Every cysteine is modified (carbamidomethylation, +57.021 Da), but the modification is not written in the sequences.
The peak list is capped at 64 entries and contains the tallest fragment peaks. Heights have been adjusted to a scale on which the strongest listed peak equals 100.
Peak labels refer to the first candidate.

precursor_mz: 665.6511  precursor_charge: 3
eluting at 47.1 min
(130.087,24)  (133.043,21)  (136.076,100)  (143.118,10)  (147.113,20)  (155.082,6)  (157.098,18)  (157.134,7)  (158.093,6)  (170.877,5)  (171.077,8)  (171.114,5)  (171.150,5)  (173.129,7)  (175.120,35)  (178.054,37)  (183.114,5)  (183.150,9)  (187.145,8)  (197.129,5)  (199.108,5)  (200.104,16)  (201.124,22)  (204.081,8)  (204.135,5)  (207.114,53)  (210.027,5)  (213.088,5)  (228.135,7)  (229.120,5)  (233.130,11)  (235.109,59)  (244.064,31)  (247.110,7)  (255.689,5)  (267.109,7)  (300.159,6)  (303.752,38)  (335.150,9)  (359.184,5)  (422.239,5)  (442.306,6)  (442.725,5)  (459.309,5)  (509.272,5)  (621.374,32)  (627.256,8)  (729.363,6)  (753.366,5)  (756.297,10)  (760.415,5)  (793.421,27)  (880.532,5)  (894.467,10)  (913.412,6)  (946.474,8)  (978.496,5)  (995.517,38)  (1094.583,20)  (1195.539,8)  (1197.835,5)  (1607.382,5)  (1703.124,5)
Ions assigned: 133.04: imm(C(cam)) | 136.08: imm(Y) | 157.10: b2+ | 158.09: y1-NH3+ | 175.12: y1+ | 228.14: b3+ | 335.15: y2+ | 627.26: y4+ | 756.30: y5+ | 1195.54: y10+
Candidate sequences:
#1 GVAQPPYSPGATIEYECR [90%]
Precursor error: +5.6 ppm
Matched intensity: 25%
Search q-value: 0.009
Observed mass: 1993.931 Da
Residues whose order the peaks leave open: G1-V2, Q4-S8, P9-I13, Y15-E16

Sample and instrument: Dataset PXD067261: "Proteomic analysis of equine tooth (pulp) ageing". Taxonomy: Equus caballus. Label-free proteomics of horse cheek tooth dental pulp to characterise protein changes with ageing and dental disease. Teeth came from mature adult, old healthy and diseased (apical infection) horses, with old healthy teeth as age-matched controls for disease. Sample conditions: material: dental pulp of cheek tooth; extract: guanidine hydrochloride extract. Protease for the digest: trypsin. The instrument was Q Exactive HF.